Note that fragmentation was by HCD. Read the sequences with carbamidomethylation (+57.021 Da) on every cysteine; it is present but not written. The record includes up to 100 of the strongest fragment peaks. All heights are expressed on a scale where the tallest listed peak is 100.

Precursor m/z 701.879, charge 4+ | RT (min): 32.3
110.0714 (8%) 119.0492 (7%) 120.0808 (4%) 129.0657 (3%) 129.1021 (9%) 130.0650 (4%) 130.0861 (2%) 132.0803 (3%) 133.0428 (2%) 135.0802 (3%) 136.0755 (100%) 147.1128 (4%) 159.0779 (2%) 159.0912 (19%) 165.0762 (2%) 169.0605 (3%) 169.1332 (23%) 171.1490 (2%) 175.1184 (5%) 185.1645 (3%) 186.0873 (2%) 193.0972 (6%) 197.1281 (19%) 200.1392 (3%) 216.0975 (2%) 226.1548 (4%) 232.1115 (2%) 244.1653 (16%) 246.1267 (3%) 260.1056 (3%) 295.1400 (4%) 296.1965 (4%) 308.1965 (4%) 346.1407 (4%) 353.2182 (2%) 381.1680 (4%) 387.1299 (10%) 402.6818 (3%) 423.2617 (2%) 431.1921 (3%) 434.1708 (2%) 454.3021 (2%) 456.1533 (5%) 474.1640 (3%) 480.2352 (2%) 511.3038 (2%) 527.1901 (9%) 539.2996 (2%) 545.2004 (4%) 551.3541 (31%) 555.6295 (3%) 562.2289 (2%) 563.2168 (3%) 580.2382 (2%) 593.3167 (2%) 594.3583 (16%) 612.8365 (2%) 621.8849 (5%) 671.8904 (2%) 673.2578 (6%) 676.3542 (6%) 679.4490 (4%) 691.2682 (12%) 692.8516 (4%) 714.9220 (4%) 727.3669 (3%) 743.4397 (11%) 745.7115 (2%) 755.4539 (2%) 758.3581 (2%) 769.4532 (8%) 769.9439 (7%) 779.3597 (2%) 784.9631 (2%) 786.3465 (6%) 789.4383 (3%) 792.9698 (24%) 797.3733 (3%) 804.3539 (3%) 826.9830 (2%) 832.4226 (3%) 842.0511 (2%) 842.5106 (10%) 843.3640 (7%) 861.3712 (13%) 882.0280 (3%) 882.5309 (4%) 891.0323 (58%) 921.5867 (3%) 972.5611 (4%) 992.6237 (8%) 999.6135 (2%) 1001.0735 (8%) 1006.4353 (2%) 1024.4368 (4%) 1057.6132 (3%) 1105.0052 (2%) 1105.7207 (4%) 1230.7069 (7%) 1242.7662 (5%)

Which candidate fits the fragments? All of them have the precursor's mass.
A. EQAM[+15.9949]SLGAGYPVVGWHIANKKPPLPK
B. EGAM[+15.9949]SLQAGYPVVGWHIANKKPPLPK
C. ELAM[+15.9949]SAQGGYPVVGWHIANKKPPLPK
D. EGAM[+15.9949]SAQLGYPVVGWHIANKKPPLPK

(D)
Counting the matched b and y ions gives 22 for A, 21 for B, 21 for C and 24 for D.

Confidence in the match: 99%
Explained peaks: [(136.0755, "Y immonium"), (891.0323, "y(16)²⁺"), (551.3541, "y(5)"), (792.9698, "y(14)²⁺"), (169.1332, "PV-CO internal"), (159.0912, "W immonium"), (197.1281, "PV internal"), (594.3583, "y(16)³⁺"), (244.1653, "y(2)"), (861.3712, "b(9)"), (691.2682, "b(7)"), (743.4397, "y(13)²⁺"), (387.1299, "b(4)-H2O"), (842.5106, "y(15)²⁺"), (129.1021, "y(1)-H2O"), (992.6237, "y(9)"), (110.0714, "H immonium"), (1001.0735, "y(18)²⁺"), (843.3640, "b(9)-H2O"), (673.2578, "b(7)-H2O"), (786.3465, "b(8)-H2O"), (676.3542, "PVVGWH internal"), (621.8849, "y(11)²⁺"), (1242.7662, "y(11)"), (545.2004, "b(6)-H2O"), (147.1128, "y(1)"), (226.1548, "y(2)-H2O"), (972.5611, "y(17)²⁺"), (296.1965, "PVV internal"), (308.1965, "PPL internal"), (679.4490, "y(6)"), (1105.7207, "y(10)"), (1024.4368, "b(10)"), (714.9220, "y(12)²⁺"), (381.1680, "GWH internal"), (129.0657, "GA internal"), (563.2168, "b(6)"), (474.1640, "b(5)-H2O"), (921.5867, "y(8)"), (797.3733, "b(9)-CH4SO"), (169.0605, "b(2)-H2O"), (804.3539, "b(8)"), (1057.6132, "y(19)²⁺"), (539.2996, "PVVGW internal"), (1006.4353, "b(10)-H2O"), (353.2182, "PVVG internal"), (434.1708, "M[+15.9949]SAQ internal"), (186.0873, "AN internal"), (480.2352, "VGWH internal"), (130.0861, "y(1)-NH3"), (454.3021, "y(4)"), (159.0779, "a(2)")]